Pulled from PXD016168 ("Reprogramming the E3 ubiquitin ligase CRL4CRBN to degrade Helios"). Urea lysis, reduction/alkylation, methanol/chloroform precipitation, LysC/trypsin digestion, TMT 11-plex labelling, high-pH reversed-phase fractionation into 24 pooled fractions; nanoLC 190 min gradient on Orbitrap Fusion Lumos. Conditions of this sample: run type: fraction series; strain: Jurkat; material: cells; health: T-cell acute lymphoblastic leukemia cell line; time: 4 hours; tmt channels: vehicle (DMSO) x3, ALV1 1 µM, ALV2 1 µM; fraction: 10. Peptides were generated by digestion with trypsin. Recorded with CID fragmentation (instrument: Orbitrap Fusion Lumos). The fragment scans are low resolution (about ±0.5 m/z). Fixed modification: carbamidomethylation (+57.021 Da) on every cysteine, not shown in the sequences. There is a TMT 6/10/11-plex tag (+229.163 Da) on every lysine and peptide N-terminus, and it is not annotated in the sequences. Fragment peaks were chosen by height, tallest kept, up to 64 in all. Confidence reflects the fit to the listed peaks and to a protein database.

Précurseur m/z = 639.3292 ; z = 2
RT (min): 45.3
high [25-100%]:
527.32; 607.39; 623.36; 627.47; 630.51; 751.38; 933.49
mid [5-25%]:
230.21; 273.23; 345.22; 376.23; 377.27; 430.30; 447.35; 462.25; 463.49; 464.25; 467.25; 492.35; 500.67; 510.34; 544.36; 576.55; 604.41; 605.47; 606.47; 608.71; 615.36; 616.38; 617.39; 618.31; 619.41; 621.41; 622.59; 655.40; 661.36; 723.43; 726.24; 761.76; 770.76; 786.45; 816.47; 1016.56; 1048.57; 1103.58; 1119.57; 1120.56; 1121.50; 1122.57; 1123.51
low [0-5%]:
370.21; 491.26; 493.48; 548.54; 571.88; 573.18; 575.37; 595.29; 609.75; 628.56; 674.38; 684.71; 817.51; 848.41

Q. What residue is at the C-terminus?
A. Arginine [R].

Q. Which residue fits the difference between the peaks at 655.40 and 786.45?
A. A gap of 131.05 fits methionine (M), residue mass 131.04.

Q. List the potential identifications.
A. DFMQPPASR (prob. 99%)

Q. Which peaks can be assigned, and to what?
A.
- 430.30: y4+
- 527.32: y5+
- 655.40: y6+
- 786.45: y7+
- 933.49: y8+
- 467.25: y8++
- 345.22: b1+
- 492.35: b2+
- 623.36: b3+
- 751.38: b4+
- 848.41: b5+
- 1016.56: b7+
- 1103.58: b8+
- 510.34: y5-NH3+
- 464.25: a2+
- 595.29: a3+
- 723.43: a4+
- 630.51: p-H2O++
- 493.48: b2+ isotope

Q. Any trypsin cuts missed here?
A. No missed sites.